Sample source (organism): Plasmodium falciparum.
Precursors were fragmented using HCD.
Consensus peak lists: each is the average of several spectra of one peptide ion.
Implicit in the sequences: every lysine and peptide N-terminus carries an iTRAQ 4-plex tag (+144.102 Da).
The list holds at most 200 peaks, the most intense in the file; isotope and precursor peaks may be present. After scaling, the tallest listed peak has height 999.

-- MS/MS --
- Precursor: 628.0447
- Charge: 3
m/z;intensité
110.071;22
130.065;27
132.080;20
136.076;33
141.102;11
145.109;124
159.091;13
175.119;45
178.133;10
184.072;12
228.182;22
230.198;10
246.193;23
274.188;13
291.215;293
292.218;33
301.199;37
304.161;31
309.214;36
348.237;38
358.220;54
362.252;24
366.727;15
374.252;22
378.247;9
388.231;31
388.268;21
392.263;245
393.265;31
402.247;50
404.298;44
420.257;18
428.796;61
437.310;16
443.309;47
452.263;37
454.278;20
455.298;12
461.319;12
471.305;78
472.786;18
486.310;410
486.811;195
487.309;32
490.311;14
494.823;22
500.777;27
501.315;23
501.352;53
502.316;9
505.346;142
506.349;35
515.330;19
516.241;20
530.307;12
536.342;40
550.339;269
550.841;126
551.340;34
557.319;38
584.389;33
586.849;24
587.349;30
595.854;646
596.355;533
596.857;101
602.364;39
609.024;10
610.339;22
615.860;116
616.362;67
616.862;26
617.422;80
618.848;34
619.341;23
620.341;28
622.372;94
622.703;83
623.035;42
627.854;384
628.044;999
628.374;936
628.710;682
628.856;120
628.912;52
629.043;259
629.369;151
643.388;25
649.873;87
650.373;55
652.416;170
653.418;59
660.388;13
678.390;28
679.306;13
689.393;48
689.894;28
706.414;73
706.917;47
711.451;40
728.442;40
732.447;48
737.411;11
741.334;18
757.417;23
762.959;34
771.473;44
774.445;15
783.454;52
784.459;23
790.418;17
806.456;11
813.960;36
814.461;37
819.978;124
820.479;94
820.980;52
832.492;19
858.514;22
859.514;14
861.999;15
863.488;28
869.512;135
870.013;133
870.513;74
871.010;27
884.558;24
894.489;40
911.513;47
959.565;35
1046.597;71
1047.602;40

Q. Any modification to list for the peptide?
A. Modifications to report: none.

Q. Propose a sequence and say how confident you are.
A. VNLLKDQMFLTK - secure

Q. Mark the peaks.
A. 145.109 (cleaved tag), 274.188 (y1-17), 291.215 (y1), 292.218 (y1+i), 358.220 (b2), 374.252 (y2-18), 388.231 (int. KD), 392.263 (y2), 393.265 (y2+i), 428.796 (b5^2), 443.309 (a3), 454.278 (b3-17), 471.305 (b3), 486.310 (b6^2), 486.811 (b6^2+i), 487.309 (b6^2+2i), 501.315 (int. LKD), 502.316 (int. LKD+i), 505.346 (y3), 506.349 (y3+i), 550.339 (b7^2), 550.841 (b7^2+i), 551.340 (b7^2+2i), 584.389 (b4), 615.860 (b8^2), 616.362 (b8^2+i), 616.862 (b8^2+2i), 622.372 (prec-17^3), 622.703 (prec-17^3+i), 623.035 (prec-17^3+2i), 628.044 (prec^3), 628.374 (prec^3+i), 628.710 (prec^3+2i), 629.043 (prec^3+3i), 629.369 (int. LKDQ), 649.873 (y8^2), 650.373 (y8^2+i), 652.416 (y4), 653.418 (y4+i), 689.393 (b9^2), 689.894 (b9^2+i), 706.414 (y9^2), 706.917 (y9^2+i), 762.959 (y10^2), 783.454 (y5), 784.459 (y5+i), 819.978 (y11^2), 820.479 (y11^2+i), 820.980 (y11^2+2i), 894.489 (y6-17), 911.513 (y6)

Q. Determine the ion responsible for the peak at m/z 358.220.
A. The peak at m/z 358.220 is the ion b2, which here means the first 2 residues (VN), charge 1+.

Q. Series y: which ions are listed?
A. y1, y2, y3, y4, y5, y6, y8, y9, y10 and y11.